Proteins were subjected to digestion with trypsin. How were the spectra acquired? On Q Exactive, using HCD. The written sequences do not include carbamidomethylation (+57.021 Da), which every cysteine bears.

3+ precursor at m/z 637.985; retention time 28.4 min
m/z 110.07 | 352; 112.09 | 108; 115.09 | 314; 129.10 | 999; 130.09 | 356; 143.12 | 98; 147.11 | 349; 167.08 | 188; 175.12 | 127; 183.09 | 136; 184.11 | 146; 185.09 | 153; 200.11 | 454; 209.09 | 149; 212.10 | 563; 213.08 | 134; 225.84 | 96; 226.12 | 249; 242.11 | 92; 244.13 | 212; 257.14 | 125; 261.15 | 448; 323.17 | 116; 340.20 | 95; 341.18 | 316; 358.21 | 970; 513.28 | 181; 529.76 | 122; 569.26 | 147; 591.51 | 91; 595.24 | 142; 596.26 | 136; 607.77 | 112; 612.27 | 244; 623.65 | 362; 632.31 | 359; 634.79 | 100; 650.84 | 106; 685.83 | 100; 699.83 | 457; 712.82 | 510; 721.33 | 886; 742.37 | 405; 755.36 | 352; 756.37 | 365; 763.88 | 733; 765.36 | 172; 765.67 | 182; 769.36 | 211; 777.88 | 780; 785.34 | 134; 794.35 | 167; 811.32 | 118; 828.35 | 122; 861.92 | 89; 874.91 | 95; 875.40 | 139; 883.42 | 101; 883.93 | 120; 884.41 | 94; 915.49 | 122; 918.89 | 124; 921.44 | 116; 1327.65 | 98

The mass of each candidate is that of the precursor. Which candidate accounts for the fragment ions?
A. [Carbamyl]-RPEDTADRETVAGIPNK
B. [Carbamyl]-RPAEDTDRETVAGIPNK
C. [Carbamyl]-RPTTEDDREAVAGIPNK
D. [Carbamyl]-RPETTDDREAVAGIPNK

Option: B; peptide: [Carbamyl]-RPAEDTDRETVAGIPNK. b and y ions that find a matching peak: 9 for A, 11 for B, 8 for C and 8 for D.

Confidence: 0.85
Peak labels:
* 147.11 = y1
* 261.15 = y2
* 358.21 = y3
* 650.84 = y12++
* 200.11 = b1
* 612.27 = b5
* 828.35 = b7
* 607.77 = b10++
* 721.33 = b13++
* 777.88 = b14++
* 883.42 = b16++
* 129.10 = y1-H2O
* 130.09 = y1-NH3
* 244.13 = y2-NH3
* 340.20 = y3-H2O
* 341.18 = y3-NH3
* 763.88 = y14-H2O++
* 595.24 = b5-NH3
* 811.32 = b7-NH3
* 712.82 = b13-NH3++
* 769.36 = b14-NH3++
* 874.91 = b16-NH3++
* 632.31 = precursor-NH3+++
* 184.11 = PN-CO internal
* 212.10 = PN internal
* 112.09 = immonium R-NH3
* 883.93 = b16++ isotope